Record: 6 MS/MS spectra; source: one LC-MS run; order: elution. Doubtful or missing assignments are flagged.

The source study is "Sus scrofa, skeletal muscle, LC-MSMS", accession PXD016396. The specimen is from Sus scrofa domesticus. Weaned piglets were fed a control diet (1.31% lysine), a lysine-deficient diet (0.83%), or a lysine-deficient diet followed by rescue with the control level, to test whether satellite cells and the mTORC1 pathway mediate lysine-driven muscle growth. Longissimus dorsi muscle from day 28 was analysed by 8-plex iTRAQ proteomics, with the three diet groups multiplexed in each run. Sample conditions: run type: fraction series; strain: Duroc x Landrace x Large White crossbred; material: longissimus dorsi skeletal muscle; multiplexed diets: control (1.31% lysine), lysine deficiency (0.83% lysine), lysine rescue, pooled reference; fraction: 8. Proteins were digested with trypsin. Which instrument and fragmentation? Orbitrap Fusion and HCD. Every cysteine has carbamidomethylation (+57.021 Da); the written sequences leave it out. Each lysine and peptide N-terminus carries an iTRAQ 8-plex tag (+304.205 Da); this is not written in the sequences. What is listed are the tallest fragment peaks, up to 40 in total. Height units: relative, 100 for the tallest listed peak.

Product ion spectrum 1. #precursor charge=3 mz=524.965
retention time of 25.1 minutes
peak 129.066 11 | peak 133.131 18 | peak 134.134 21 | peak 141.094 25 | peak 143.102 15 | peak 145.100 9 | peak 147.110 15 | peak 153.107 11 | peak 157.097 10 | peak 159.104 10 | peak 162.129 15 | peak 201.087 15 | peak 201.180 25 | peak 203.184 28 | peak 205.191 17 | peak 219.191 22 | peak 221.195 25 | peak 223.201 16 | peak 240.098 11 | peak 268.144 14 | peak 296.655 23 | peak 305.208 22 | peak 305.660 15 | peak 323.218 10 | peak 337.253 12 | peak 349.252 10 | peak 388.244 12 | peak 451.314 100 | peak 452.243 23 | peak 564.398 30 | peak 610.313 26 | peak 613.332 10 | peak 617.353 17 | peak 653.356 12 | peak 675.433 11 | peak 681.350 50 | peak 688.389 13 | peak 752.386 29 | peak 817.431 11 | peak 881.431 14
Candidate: M(ox)TGAAEQIK
Reliability: 99%
Fragment annotation:
  451.314 y1
  564.398 y2
  452.243 b1
  610.313 b3
  681.350 b4
  752.386 b5
  881.431 b6
  675.433 y3-NH3
  617.353 b4-CH4SO
  688.389 b5-CH4SO
  817.431 b6-CH4SO
  653.356 a4

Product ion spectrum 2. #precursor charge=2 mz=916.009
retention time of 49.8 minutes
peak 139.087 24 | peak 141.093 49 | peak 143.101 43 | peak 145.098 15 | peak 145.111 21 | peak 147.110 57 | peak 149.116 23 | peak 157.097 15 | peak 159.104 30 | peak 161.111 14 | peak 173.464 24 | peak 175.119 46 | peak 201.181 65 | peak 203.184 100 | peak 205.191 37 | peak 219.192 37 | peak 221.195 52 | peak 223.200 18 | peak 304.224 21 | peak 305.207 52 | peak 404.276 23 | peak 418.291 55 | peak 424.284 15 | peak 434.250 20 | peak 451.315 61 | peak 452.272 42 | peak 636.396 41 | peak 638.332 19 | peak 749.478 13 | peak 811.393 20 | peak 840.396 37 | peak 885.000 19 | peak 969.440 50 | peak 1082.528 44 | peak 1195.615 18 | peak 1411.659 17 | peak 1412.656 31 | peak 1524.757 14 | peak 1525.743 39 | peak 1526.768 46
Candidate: FGESDELIGQK
Reliability: 99%
Fragment annotation:
  451.315 y1
  636.396 y3
  749.478 y4
  840.396 b5
  969.440 b6
  1082.528 b7
  1195.615 b8
  424.284 a1

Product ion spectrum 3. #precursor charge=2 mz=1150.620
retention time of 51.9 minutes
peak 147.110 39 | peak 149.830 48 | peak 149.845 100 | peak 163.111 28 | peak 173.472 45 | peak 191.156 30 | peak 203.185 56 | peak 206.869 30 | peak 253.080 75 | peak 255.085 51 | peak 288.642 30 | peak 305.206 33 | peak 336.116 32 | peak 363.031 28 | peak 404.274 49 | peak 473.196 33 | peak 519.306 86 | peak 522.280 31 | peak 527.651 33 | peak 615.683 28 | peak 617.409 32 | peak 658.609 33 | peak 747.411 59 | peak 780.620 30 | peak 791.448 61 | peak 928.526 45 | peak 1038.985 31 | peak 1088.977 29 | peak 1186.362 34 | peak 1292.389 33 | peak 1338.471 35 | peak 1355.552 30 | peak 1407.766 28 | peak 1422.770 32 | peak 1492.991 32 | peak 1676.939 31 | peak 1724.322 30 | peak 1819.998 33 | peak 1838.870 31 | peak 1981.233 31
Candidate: VDIDAPDIDIHGPEGK picked at isotope +1
Reliability: 50%
Could also be: VDIDVPDVDVHGPDAK picked at isotope +1, 5%; something unlisted, 45%
More than one peptide fits the precursor and some of the fragments.
Fragment annotation for the leading candidate:
  791.448 y5
  928.526 y6
  404.274 b1
  519.306 b2
  747.411 b4

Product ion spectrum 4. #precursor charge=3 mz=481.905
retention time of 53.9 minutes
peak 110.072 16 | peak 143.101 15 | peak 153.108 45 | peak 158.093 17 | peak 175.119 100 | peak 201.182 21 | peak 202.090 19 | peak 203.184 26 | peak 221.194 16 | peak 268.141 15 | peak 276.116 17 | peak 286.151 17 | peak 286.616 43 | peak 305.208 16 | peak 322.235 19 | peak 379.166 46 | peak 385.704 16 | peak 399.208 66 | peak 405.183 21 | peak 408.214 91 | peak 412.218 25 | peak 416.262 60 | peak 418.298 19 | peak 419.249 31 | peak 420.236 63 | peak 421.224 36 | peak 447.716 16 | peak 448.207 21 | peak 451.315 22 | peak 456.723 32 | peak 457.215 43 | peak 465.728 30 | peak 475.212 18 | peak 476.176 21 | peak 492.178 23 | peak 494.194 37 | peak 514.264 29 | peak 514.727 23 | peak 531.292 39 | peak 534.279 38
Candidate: DNLLDDLQR with a calcium ion in place of two protons (+37.947 Da) (unlocalised)
Reliability: 90%
Fragment annotation:
  175.119 y1
  416.262 y3
  531.292 y4
  420.236 b1
  534.279 b2
  158.093 y1-NH3
  286.151 y2-NH3
  514.264 y4-NH3
  494.194 int(NLLD(ca))

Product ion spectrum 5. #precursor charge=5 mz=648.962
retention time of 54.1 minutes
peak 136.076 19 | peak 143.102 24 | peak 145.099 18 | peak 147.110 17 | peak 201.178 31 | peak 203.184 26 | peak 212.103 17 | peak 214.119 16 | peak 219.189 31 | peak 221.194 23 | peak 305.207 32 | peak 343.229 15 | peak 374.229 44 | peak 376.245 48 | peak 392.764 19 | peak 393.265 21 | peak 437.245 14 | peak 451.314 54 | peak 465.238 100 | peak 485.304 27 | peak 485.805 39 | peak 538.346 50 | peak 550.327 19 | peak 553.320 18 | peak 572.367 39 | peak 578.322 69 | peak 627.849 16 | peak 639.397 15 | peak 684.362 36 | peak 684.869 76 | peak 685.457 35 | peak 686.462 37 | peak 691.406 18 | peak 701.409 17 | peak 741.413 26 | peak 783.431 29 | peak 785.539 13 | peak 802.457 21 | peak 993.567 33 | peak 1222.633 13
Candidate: CIIPNETKSPGVIDNPLVMHQLR picked at isotope +1
Reliability: 85%
Could also be: something unlisted, 15%
Fragment annotation:
  553.320 y4
  684.362 y5
  783.431 y6
  993.567 y8
  1222.633 y10
  465.238 b1
  578.322 b2
  691.406 b3
  437.245 a1
  550.327 a2

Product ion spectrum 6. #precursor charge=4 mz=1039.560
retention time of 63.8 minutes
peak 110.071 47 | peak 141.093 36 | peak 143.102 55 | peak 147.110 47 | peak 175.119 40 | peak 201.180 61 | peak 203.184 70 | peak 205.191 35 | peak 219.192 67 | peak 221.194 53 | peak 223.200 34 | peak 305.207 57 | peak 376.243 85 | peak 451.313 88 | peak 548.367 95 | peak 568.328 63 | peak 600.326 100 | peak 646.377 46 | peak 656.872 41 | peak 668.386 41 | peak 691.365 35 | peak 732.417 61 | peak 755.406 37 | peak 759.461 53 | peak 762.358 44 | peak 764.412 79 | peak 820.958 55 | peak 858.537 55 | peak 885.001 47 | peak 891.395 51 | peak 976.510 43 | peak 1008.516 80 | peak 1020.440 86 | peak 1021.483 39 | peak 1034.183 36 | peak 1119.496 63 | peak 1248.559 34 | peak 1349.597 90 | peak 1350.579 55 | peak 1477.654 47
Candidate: AVGNIVTGTDEQTQVVLNCDALSHFPALLTHPK picked at isotope +1
Reliability: 55%
Could also be: something unlisted, 45%
Fragment annotation:
  451.313 y1
  548.367 y2
  376.243 b1
  646.377 b4
  759.461 b5
  858.537 b6
  110.071 imm. H